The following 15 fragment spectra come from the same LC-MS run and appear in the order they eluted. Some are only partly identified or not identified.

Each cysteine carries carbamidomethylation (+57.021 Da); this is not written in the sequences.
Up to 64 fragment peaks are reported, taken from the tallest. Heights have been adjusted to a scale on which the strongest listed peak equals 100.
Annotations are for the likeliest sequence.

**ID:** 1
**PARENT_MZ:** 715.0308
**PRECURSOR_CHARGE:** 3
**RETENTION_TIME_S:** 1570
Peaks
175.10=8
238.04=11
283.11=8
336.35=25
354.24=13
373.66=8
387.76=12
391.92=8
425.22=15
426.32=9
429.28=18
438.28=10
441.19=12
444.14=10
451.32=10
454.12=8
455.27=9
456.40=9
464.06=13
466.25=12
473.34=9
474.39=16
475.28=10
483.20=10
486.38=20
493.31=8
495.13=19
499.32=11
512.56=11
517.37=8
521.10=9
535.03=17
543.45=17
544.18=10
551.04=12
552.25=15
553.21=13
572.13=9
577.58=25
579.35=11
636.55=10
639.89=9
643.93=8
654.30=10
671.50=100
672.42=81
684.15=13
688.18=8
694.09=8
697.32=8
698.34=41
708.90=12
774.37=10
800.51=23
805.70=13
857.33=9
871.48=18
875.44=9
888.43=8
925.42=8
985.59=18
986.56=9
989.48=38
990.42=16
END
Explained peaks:
mz,ion
671.50,y6
989.48,b9
577.58,y11^2
800.51,y7
985.59,y9
871.48,y8
990.42,b9 M+1
708.90,precursor-H2O^3
387.76,b7^2
499.32,b4
579.35,b11^2
636.55,b12^2
438.28,b8^2
774.37,b7
986.56,y9 M+1
875.44,b8
517.37,y4
Potential peptides:
1. NRDIM[Oxidation]GATNPANAEPGTIRK isolated at M+1 [secure]

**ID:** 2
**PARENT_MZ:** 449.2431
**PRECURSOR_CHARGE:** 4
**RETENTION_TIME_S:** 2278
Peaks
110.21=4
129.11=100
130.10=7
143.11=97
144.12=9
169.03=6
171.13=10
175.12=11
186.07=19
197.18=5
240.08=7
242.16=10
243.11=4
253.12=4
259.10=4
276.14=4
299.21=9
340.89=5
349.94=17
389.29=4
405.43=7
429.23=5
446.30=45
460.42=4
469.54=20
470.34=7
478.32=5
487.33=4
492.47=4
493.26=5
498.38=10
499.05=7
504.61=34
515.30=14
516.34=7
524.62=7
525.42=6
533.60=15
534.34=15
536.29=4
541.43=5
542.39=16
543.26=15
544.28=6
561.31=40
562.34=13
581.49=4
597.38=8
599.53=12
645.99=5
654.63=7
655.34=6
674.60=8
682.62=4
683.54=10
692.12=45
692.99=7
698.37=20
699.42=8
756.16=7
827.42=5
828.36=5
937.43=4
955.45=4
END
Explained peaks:
mz,ion
143.11,a2
692.12,y12^2
446.30,y4
561.31,y5
504.61,y13^3
698.37,y6
349.94,y6^2
562.34,y5 M+1
599.53,y10^2
175.12,y1
171.13,b2
299.21,b6^2
597.38,b6
699.42,y6 M+1
478.32,y8^2
827.42,y7
429.23,y4-NH3
276.14,y2
937.43,y8-H2O
955.45,y8
110.21,imm. H
389.29,y3
Potential peptides:
1. GLLKGQIEQEHN[Deamidated]GLTR [secure]

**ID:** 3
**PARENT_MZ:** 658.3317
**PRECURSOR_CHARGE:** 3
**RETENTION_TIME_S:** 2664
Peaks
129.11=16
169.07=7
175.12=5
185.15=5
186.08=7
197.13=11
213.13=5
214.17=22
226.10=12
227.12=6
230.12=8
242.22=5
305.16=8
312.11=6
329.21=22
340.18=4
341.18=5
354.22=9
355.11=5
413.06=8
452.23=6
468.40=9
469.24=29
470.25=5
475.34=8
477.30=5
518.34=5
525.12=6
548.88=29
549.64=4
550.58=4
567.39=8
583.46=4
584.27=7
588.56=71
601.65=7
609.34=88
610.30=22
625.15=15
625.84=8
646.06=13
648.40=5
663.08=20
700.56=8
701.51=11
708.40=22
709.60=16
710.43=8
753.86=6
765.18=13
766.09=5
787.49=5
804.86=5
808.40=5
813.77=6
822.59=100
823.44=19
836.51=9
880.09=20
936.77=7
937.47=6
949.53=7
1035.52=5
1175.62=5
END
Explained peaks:
mz,ion
822.59,y14^2
609.34,y5
588.56,y10^2
548.88,y14^3
610.30,y5 M+1
214.17,b2
329.21,b3
708.40,y6
880.09,y15^2
625.15,y16^3
646.06,y11^2
765.18,y13-H2O^2
197.13,b2-NH3
836.51,y7
305.16,y5^2
475.34,y8^2
949.53,y8
186.08,a2
312.11,b3-NH3
175.12,y1
1175.62,y10
Potential peptides:
1. VNDPQQDPELKVPYSSR isolated at M+1 [secure]

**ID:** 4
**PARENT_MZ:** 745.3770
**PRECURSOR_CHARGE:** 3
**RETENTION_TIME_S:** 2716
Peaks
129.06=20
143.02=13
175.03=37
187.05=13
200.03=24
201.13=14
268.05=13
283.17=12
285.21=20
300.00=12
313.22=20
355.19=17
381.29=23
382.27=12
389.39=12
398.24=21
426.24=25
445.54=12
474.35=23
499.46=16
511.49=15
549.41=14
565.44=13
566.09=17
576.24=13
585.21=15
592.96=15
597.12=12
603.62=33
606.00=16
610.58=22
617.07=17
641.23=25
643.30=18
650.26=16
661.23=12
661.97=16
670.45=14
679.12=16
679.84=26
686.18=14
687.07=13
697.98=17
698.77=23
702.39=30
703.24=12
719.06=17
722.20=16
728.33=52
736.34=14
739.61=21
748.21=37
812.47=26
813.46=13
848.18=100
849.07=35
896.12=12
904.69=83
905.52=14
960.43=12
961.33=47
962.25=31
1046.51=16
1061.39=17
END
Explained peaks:
mz,ion
848.18,y15^2
904.69,y16^2
961.33,y17^2
175.03,y1
748.21,y13^2
603.62,y16^3
812.47,y14^2
426.24,b5
641.23,y17^3
200.03,b3
381.29,y6^2
474.35,y8^2
610.58,b7 or y11^2
313.22,b4
697.98,y19^3
1046.51,y19^2
670.45,b14-H2O^2 or y12-H2O^2
143.02,b2
Potential peptides:
1. AAGLLIAEHHSADADRAMIDR isolated at M+1 [secure]

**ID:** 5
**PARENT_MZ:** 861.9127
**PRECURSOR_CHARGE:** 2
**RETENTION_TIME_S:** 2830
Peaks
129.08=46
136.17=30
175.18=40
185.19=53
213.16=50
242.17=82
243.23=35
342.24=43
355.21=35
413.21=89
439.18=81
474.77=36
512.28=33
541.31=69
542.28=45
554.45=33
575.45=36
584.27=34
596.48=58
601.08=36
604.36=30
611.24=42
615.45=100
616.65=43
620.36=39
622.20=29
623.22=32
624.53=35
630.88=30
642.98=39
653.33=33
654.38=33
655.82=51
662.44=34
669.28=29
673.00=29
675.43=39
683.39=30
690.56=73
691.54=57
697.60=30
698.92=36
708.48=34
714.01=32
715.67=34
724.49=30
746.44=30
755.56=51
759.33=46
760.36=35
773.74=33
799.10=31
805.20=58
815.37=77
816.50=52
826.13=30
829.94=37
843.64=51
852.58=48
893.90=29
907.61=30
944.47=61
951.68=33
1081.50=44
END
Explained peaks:
mz,ion
413.21,b4
439.18,y3
815.37,y7
541.31,y9^2
944.47,y8
185.19,a2
816.50,y7 M+1
755.56,y13^2
213.16,b2
852.58,precursor-H2O^2
1081.50,y9
342.24,b3
611.24,y5
175.18,y1
512.28,b5
136.17,imm. Y
746.44,y13-H2O^2
Potential peptides:
1. LVEAVEHEGFGDTYR isolated at M+1 [secure]

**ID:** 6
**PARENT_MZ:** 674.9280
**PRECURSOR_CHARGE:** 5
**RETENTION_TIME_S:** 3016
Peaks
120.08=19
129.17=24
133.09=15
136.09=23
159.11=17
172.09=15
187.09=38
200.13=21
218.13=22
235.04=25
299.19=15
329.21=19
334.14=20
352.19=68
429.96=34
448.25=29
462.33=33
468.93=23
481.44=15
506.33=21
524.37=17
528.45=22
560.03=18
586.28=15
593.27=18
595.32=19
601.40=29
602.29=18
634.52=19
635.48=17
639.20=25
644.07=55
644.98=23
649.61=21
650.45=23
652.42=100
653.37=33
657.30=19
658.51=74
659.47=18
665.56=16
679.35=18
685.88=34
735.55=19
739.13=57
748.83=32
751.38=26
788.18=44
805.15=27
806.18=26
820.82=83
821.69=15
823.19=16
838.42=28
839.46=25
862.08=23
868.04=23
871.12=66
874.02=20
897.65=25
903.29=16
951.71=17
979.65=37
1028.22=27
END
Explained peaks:
mz,ion
652.42,y6
820.82,y15^2
658.51,b12^2
352.19,b3
871.12,y16^2
739.13,y14^2
788.18,b21^3 or b7
187.09,a2
979.65,y18^2
685.88,y19^3
653.37,y6 M+1
448.25,y4
838.42,y8
1028.22,y19^2
751.38,y7
136.09,imm. Y
218.13,y2
200.13,y2-H2O
334.14,b3-H2O
657.30,b6
120.08,imm. F
595.32,y5
735.55,b14^2
329.21,y3-H2O or b6^2
903.29,b8
586.28,b5
Potential peptides:
1. DVHPHAMDKGNIPGCTYSRPQVASVGFTEAK isolated at M+1 [probable]

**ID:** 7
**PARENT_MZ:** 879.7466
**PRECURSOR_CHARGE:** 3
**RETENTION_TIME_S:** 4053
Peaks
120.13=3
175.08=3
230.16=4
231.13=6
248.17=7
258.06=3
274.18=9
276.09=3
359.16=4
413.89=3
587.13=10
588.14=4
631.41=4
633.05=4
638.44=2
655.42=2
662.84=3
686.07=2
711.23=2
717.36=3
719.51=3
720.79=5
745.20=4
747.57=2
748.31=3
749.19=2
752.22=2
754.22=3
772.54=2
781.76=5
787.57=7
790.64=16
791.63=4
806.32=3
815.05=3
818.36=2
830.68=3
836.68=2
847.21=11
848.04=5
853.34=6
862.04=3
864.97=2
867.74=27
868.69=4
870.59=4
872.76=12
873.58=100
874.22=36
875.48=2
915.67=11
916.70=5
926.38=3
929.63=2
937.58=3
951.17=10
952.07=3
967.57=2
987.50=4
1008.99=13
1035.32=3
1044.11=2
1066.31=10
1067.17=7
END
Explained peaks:
mz,ion
874.22,b14-NH3^2
790.64,y12^2
915.67,y14^2
847.21,y13^2
951.17,y15^2
1066.31,y17^2
274.18,y2
248.17,a2
631.41,y5
987.50,y8
175.08,y1
276.09,b2
926.38,b8-NH3
120.13,imm. F
806.32,b7
Potential peptides:
1. QFTQDDAHIFCREDQIVEEVR isolated at M+2 [secure]

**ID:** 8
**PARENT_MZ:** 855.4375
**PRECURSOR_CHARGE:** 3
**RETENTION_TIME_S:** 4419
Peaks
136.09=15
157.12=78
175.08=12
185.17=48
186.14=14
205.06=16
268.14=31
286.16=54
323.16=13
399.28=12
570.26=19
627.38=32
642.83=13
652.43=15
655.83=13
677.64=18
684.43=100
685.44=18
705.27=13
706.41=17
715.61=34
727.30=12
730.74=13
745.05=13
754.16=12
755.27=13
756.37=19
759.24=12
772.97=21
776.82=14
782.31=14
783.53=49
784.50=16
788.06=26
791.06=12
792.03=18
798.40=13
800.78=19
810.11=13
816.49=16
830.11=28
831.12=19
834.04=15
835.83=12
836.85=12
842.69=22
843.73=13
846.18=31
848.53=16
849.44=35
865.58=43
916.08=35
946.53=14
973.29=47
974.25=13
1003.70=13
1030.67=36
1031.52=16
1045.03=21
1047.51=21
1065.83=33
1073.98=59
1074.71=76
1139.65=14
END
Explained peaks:
mz,ion
684.43,y7
157.12,a2 or y1-H2O
1073.98,y20^2
286.16,b3
783.53,y8
185.17,b2
973.29,y18^2
865.58,y16^2
1030.67,y19^2
916.08,y17^2
849.44,precursor-H2O^3
715.61,y13^2
627.38,y6
268.14,b3-H2O
830.11,y15^2
772.97,y14^2
1047.51,y10
570.26,y5
685.44,y7 M+1
784.50,y8 M+1
136.09,imm. Y
946.53,y9
1139.65,y21^2
399.28,b4-H2O
175.08,y1
759.24,b14^2
Potential peptides:
1. ALTMSDNTANDRLLTYVGGPQAVR isolated at M+1 [secure]

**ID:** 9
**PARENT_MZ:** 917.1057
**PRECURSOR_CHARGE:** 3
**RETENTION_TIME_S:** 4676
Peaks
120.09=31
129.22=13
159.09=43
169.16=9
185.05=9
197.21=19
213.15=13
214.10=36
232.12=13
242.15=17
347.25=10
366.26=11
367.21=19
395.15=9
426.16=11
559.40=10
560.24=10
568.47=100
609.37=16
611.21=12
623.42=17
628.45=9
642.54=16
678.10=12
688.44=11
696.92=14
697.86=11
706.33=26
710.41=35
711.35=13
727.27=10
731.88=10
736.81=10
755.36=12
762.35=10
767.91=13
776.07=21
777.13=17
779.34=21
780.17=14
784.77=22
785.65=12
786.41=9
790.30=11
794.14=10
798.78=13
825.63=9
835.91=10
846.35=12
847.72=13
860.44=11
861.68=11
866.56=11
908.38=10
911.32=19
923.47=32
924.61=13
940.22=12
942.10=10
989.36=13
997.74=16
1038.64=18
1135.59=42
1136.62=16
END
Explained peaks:
mz,ion
568.47,y11^2
159.09,imm. W
1135.59,y11
214.10,a2
710.41,y6
923.47,y9
120.09,imm. F
911.32,precursor-H2O^3
1038.64,y10
242.15,b2
1136.62,y11 M+1
609.37,y5
924.61,y9 M+1
711.35,y6 M+1
866.56,y8
347.25,y3
Potential peptides:
1. QIGLNNSHFGTSN[Deamidated]GWPDGGVTYVTAR [favoured]
2. QIGLNN[Deamidated]SHFGTSNGWPDGGVTYVTAR [outside chance]
3. QIGLN[Deamidated]NSHFGTSNGWPDGGVTYVTAR [outside chance]

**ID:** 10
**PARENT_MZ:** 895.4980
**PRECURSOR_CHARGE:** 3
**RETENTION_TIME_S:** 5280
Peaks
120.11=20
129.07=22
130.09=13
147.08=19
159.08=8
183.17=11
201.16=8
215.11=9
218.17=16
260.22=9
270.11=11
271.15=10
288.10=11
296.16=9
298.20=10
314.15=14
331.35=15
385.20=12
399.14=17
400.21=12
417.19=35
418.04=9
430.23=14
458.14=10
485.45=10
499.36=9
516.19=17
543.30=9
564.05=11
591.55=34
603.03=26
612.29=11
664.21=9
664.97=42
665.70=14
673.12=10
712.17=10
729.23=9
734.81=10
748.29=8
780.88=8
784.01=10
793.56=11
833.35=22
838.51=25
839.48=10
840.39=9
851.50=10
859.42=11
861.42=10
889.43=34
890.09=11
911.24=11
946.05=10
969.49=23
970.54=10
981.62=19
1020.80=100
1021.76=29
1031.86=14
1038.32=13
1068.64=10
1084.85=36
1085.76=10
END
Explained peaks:
mz,ion
1020.80,y19^2
664.97,y12^2
1084.85,y20^2 or y10
417.19,b3
591.55,y11^2
889.43,precursor-H2O^3
969.49,y9
129.07,y1-H2O
833.35,y23^3
120.11,imm. F
147.08,y1
399.14,b3-H2O
516.19,b4
218.17,y2
331.35,y3
430.23,y4
270.11,b2-H2O
288.10,b2
970.54,y9 M+1
485.45,y9^2
260.22,a2
543.30,y5
418.04,b3 M+1
159.08,imm. W
201.16,y2-NH3
Potential peptides:
1. WTEVKPGTDLVEFPDGKQIIVLAK isolated at M+1 [secure]

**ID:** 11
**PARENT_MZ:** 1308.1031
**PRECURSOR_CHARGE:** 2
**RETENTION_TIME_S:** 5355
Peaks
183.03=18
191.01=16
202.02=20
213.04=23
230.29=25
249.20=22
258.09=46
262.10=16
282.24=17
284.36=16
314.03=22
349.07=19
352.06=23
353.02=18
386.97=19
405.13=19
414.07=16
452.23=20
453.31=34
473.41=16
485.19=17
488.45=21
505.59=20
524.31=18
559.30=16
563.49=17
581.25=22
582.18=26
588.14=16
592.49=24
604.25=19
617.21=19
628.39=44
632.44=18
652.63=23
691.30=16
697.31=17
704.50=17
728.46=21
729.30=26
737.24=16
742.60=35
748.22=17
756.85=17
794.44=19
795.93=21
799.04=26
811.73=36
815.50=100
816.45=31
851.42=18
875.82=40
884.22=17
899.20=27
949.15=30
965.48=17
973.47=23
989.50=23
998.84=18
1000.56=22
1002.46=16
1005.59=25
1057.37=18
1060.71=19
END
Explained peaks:
mz,ion
815.50,y7
258.09,b3
816.45,y7 M+1
581.25,y5
728.46,y6
452.23,y4
405.13,b4
851.42,b8-NH3
588.14,b6-H2O
Potential peptides:
1. SAVFNSDFTTANSETNLSFETGFK isolated at M+1 [probable]

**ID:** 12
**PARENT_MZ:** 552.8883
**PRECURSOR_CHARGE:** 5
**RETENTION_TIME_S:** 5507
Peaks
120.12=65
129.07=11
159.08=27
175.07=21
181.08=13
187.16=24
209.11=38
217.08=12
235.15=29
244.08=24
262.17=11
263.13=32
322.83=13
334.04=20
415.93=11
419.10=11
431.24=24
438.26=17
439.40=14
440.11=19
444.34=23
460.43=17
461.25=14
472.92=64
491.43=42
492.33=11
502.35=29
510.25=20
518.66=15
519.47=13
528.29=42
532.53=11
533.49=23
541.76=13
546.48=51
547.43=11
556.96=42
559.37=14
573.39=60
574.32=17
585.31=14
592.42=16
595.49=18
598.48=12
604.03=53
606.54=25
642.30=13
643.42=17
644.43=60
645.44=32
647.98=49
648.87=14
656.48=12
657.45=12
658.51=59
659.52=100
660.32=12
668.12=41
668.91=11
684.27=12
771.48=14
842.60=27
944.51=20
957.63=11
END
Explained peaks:
mz,ion
120.12,imm. F
472.92,y9^2
644.43,y6
573.39,y5
604.03,y11^2
546.48,y10^2
647.98,b12-H2O^2
528.29,b5
491.43,b9^2
556.96,b10^2 or b15^3
668.12,y12^2
209.11,b2
645.44,y6 M+1
502.35,y4
159.08,imm. W
606.54,b11^2
431.24,y3
444.34,y8^2
175.07,y1
510.25,b5-H2O
944.51,y9
574.32,y5 M+1
181.08,a2
322.83,y6^2
415.93,y7^2
262.17,b3-H2O
Potential peptides:
1. HAATFPKLDMVTIQDFGGWAAAQKR isolated at M+1 [secure]

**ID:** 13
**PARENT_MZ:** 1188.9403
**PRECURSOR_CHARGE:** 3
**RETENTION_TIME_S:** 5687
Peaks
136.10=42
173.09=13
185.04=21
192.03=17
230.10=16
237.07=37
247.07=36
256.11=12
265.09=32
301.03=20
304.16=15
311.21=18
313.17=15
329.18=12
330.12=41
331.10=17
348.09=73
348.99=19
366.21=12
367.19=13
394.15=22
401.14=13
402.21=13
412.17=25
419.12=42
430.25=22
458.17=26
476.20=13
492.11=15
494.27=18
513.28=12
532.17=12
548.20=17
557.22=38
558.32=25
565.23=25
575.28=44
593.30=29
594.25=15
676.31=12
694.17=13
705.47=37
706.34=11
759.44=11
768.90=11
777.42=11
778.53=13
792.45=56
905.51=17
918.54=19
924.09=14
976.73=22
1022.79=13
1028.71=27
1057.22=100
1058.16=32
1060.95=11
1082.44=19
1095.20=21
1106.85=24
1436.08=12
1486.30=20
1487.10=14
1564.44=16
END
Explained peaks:
mz,ion
1057.22,y20^2
348.09,b3-H2O or b7^2
792.45,y7
575.28,b6-H2O
419.12,b4-H2O
136.10,imm. Y
237.07,a2
705.47,y6
247.07,b2-H2O
265.09,b2
593.30,b6
1028.71,y19^2
565.23,a6
1106.85,y21^2
976.73,y9
1486.30,y28^2
918.54,y17^2
494.27,y4 or b5
905.51,y8
1564.44,y30^2
594.25,b6 M+1
924.09,y26^3
694.17,b7
476.20,b5-H2O or y4-H2O
366.21,b3
676.31,b7-H2O
1436.08,y27^2
777.42,b8-H2O
706.34,y6 M+1
Potential peptides:
1. YTTAGVTTVNSQEVGGYRLGAGLEYAISPNTFVK isolated at M+1 [probable]

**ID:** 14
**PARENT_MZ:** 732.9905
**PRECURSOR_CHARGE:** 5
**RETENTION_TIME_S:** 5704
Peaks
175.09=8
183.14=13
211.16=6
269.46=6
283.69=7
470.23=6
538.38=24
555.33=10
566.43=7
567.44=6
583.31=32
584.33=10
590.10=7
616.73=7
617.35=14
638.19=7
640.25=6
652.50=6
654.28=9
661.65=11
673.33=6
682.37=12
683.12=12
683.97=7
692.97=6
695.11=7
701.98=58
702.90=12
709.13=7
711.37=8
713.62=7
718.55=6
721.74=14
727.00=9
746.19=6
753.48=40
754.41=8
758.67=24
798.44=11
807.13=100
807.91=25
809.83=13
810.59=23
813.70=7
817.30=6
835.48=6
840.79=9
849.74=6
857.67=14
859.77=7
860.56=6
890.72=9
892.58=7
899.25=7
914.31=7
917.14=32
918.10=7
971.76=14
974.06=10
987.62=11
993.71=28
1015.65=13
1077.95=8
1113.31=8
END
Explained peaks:
mz,ion
807.13,y15^2
701.98,y13^2
753.48,b8
583.31,b6
917.14,b19^2
758.67,y14^2
617.35,y5
857.67,y16^2
971.76,y18^2
809.83,b25^3 or b17^2
682.37,b7
661.65,b14^2
555.33,a6
584.33,b6 M+1
1113.31,y21^2
175.09,y1
754.41,b8 M+1
470.23,b5
673.33,y12^2
211.16,b2-NH3
Potential peptides:
1. ARGANLVAGGTDTHLALVDLTPLGITGRDADEALER isolated at M+2 [secure]

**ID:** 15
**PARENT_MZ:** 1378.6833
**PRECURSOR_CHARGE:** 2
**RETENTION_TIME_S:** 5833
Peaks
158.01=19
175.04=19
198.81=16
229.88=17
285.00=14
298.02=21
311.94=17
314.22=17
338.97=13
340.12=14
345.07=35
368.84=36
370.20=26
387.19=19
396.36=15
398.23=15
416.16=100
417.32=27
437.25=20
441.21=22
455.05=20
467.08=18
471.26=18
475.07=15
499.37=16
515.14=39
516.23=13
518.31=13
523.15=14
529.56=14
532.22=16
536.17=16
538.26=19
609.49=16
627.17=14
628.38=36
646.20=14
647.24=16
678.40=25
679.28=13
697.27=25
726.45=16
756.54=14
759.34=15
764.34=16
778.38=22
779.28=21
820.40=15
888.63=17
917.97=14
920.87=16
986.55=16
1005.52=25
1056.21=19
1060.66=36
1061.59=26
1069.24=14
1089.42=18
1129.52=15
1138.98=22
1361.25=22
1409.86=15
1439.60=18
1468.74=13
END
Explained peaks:
mz,ion
416.16,b4
515.14,b5
628.38,b6
1060.66,y10
345.07,b3
417.32,b4 M+1
1061.59,y10 M+1
678.40,y6
158.01,y1-NH3
175.04,y1
536.17,y4
398.23,b4-H2O
679.28,y6 M+1
516.23,b5 M+1
Potential peptides:
1. DTQAVLNPATGQSLGELPLATAADMDR isolated at M+1 [probable]

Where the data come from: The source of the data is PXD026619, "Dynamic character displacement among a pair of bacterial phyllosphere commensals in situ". The study covers Rhizobium sp. Leaf68 and Sphingomonas sp. Leaf257. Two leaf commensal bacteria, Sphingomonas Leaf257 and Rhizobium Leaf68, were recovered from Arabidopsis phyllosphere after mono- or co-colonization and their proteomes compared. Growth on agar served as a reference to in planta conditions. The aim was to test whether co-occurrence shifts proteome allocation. Proteins were subjected to digestion with trypsin. These are HCD spectra acquired on Orbitrap Fusion. Expect fragment mass errors of up to 0.5 m/z.